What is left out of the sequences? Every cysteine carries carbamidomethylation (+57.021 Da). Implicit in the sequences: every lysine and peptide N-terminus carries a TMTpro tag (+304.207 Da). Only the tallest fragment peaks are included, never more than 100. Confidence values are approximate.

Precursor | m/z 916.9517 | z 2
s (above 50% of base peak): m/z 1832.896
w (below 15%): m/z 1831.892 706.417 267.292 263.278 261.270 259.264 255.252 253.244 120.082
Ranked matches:
1. EYDDNGEGITLFR | 60%
2. something else | 40%
Fragment annotation: Imm-F = 120.082, y6 = 706.417, precursor = 1832.896

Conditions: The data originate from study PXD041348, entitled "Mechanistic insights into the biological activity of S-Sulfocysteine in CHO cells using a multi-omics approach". The sample comes from Cricetulus griseus. The study examines how S-sulfocysteine, a cysteine derivative used in feeds, is taken up and metabolized by antibody-producing CHO-K1 GS cells during a fed-batch process. Cells fed cysteine or S-sulfocysteine were sampled over culture days for metabolomics and TMT-based proteomics. These runs are high-pH fractions of one TMT-multiplexed day-10 proteome sample. Proteins were proteolysed with trypsin. Instrument | timsTOF Pro.